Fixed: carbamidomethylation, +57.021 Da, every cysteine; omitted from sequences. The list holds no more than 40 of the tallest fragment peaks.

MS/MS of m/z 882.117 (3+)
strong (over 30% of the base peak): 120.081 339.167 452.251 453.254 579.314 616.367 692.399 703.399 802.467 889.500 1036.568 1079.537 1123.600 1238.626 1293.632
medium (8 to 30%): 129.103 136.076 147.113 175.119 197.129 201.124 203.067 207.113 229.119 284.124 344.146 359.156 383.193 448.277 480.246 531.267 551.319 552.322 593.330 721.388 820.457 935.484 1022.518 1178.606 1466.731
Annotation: 120.08 (F immonium) | 129.10 (y1-H2O) | 147.11 (y1) | 197.13 (b2) | 201.12 (internal DL-CO) | 203.07 (internal DS) | 229.12 (internal DL) | 284.12 (internal PAD) | 344.15 (internal DLD) | 359.16 (internal DSGV) | 383.19 (b4) | 448.28 (y4) | 452.25 (a5) | 480.25 (b5) | 551.32 (a6) | 579.31 (b6) | 593.33 (internal PADPVL) | 616.37 (y6) | 692.40 (b7) | 703.40 (y7) | 802.47 (y8) | 820.46 (b8) | 889.50 (y9) | 935.48 (b9) | 1022.52 (b10) | 1036.57 (y10) | 1079.54 (b11) | 1123.60 (y11) | 1178.61 (b12) | 1238.63 (y12) | 1293.63 (b13) | 1466.73 (y14)
Putative peptide: VPADPVLQDSGVDLDSFSVSPASTLK
How sure: 0.90
Runners-up: PVADPVLQDSGVDLDSFSVSPASTLK (0.10)
These differ by one swap of neighbours.
Chemical formula: C116H186N28O42
Theoretical neutral mass: 2643.3279 Da
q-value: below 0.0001
Source protein: Centrosomal protein of 68 kDa (CEP68, Q76N32)
Taxon: Homo sapiens
Order not fixed by the main ion series: V1-P2, A3-D4, P21-A22, S23-L25

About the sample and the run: Sample species: Homo sapiens. Sample details: material: stress granule immunoprecipitate; genotype: FUS P525L; treatment: anti-GFP pull-down (GFP-G3BP1); stress: sodium arsenite 0.5 mM. Proteolysis: trypsin. Setup: Orbitrap Exploris 480, HCD.